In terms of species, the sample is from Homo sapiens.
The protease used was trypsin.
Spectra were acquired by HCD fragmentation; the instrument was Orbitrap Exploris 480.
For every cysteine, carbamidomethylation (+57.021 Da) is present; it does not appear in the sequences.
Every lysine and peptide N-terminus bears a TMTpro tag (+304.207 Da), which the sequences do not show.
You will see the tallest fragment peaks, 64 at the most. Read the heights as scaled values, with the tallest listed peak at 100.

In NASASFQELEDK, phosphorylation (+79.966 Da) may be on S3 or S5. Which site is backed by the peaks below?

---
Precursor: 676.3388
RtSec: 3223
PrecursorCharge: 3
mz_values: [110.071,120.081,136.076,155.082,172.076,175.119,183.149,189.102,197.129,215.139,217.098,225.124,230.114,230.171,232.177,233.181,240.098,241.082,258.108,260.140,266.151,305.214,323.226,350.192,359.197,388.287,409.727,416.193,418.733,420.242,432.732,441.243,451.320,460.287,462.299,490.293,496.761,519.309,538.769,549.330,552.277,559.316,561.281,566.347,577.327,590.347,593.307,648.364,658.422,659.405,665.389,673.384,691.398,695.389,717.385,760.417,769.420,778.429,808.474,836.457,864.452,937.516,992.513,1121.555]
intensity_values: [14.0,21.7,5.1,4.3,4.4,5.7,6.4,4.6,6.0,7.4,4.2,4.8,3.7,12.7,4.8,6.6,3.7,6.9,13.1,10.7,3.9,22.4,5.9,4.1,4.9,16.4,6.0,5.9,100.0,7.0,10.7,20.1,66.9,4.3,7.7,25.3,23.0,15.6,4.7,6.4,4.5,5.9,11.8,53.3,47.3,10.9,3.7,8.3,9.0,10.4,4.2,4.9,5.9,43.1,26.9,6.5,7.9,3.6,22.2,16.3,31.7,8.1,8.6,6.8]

The modification is assigned to S5: NASAS[Phospho]FQELEDK. What is seen for b_3 at 577.327 and b_4 at 648.364 fits S5 and does not fit S3.

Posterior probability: 99%
Matched peaks: {"120.081": "imm. F", "230.114": "ASA internal", "240.098": "QE-H2O internal", "258.108": "QE internal", "305.214": "tag ion", "451.320": "y_1", "462.299": "a_2", "490.293": "b_2", "549.330": "a_3", "559.316": "b_3-H2O", "566.347": "y_2", "577.327": "b_3", "648.364": "b_4", "695.389": "y_3", "717.385": "b_5-H3PO4", "808.474": "y_4", "864.452": "b_6-H3PO4", "937.516": "y_5", "992.513": "b_7-H3PO4", "1121.555": "b_8-H3PO4"}